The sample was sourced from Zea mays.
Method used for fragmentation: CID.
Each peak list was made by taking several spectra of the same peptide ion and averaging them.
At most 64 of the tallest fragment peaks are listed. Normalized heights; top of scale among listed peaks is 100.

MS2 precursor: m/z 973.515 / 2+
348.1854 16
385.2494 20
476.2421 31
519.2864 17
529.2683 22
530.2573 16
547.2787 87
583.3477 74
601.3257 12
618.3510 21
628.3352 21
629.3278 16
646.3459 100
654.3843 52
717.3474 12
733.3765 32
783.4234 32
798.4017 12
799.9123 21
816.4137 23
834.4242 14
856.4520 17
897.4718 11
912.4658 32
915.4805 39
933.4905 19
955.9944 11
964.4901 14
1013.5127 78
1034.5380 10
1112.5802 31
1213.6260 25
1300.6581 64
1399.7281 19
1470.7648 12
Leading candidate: SFLQAVSTVTEEAPTPLR
Match probability: 99%
Modifications: none
Elemental formula: C86H140N22O29
Calculated monoisotopic mass: 1945.0157 Da
Cleavages seen: 13 of 17
Order not shown by the fragments: S1-F2, P14-T15, P16-R18
Matched peaks: {"646.3459": "b6", "547.2787": "b5", "1013.5127": "y9", "583.3477": "y5", "1300.6581": "y12", "654.3843": "y6", "915.4805": "b9-H2O", "733.3765": "b7", "783.4234": "y7", "912.4658": "y8", "476.2421": "b4", "1112.5802": "y10", "1213.6260": "y11", "816.4137": "b8-H2O", "529.2683": "b5-H2O", "799.9123": "y15++", "628.3352": "b6-H2O", "618.3510": "a6", "385.2494": "y3", "1399.7281": "y13", "933.4905": "b9", "856.4520": "y16++", "519.2864": "a5", "348.1854": "b3", "629.3278": "b6-H2O M+1", "530.2573": "b5-NH3", "834.4242": "b8", "964.4901": "parent-H2O++", "1470.7648": "y14", "1034.5380": "b10"}